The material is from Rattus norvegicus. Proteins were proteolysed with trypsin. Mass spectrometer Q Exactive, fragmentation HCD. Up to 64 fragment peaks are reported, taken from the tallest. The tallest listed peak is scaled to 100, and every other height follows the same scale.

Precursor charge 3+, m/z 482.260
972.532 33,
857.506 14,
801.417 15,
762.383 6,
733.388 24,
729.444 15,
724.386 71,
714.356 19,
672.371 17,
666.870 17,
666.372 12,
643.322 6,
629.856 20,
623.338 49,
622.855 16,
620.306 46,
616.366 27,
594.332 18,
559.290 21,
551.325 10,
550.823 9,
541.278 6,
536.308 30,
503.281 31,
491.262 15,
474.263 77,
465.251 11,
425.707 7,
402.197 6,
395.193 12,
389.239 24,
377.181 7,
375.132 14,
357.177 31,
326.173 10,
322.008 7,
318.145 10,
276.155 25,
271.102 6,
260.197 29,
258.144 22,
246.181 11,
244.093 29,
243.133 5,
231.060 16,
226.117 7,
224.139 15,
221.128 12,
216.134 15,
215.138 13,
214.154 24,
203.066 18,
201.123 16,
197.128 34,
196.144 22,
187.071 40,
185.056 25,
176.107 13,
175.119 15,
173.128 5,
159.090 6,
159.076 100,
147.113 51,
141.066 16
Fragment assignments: y1 147.113 | a2 159.076 | b2 187.071 | y2 260.197 | DQL internal 357.177 | y3 389.239 | ASKD internal 402.197 | y4 503.281 | y9²⁺ 550.823 | y9²⁺ iso1 551.325 | y10²⁺ 594.332 | y5 616.366 | y11²⁺ 629.856 | y6 729.444 | y7 857.506 | y8 972.532
Putative IDs:
1. DAASKDQLINELK [near certain]
Mods: none
Measured neutral mass: 1443.758 Da
Order taken from the database: D1-A2